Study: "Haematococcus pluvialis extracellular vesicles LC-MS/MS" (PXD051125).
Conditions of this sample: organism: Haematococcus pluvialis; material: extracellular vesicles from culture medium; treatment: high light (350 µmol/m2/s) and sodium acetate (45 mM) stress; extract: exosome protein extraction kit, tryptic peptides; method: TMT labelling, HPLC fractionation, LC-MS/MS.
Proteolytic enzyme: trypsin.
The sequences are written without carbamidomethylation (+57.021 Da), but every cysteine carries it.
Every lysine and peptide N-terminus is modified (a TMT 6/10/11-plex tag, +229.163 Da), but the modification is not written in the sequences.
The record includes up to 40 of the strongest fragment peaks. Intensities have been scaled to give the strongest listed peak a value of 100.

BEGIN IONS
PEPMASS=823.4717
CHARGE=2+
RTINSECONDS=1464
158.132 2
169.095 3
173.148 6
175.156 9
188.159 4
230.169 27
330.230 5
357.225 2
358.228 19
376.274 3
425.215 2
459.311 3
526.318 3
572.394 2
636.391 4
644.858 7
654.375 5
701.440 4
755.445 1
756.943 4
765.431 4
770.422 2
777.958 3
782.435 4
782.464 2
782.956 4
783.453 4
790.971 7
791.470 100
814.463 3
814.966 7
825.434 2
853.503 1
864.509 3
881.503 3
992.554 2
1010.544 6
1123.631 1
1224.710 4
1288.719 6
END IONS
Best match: QPAQQVELM(+15.99)K
Probability: 0.99
Modifications: oxidation on M9
Calculated mass: 1644.9275 Da
Mass error: +0.8 ppm
Cleavages seen: 8 of 9
Protein: Dihydrodipicolinate reductase C-terminal domain-containing protein (HaLaN_07656, A0A699YZ53)
Residues: 69-78
Identified fragments: y1 = 376.274 | y3 = 636.391 | y4 = 765.431 | y5 = 864.509 | y6 = 992.554 | y9 = 1288.719 | y9^2+ = 644.858 | b1 = 358.228 | b3 = 526.318 | b4 = 654.375 | b5 = 782.435 | b6 = 881.503 | b7 = 1010.544 | b8 = 1123.631 | y2-CH4SO = 459.311 | y3-CH4SO = 572.394 | y4-CH4SO = 701.440 | y9-CH4SO = 1224.710 | a1 = 330.230 | a6 = 853.503 | prec-CH4SO^2+ = 791.470 | prec-H2O^2+ = 814.463 | prec-NH3^2+ = 814.966 | internal PAQQ = 425.215 | tag ion = 230.169